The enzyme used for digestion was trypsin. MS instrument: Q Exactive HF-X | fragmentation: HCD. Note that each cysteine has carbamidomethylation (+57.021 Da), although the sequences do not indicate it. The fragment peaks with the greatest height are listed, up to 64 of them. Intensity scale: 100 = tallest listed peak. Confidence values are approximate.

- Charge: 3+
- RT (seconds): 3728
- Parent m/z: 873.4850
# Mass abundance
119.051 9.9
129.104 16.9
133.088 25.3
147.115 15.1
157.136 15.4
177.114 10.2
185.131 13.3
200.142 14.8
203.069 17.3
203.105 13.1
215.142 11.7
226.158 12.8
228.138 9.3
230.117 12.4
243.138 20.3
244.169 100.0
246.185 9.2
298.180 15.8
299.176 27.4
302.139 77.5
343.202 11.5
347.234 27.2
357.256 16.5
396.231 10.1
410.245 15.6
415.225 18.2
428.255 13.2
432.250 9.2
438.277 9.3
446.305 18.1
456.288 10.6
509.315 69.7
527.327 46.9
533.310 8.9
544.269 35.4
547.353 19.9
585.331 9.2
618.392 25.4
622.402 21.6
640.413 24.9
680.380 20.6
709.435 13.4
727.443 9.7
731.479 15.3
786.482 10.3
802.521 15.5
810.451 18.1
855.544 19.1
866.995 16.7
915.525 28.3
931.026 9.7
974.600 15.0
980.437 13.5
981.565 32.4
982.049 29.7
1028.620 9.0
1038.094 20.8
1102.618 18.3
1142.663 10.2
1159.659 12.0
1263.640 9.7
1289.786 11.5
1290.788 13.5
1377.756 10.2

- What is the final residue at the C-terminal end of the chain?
  K = lysine.

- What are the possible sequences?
  SDVLEITQILEENNATHIQIIPK
Reliability: 0.99

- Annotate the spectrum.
  147.12: y_1 +K
244.17: y_2 +P
357.26: y_3 +I
1377.76: y_12
810.45: y_14++ +LE
867.00: y_15++ +I
931.03: y_16++ +Q
1038.09: y_18++ +IT
1102.62: y_19++ +E
203.07: b_2 +SD
302.14: b_3 +V
415.23: b_4 +L
544.27: b_5 +E
129.10: y_1-H2O
226.16: y_2-H2O
680.38: y_12-H2O++
343.20: internal-ITQ
456.29: internal-ITQI

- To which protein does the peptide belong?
  Pyruvate kinase (pyk, A0A2R8A0K1, Carnobacterium divergens), residues 198 to 220.

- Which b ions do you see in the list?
  b2, b3, b4 and b5.

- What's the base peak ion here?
  Peak m/z 244.169 -> y_2: the last 2 residues (PK), charge 1+.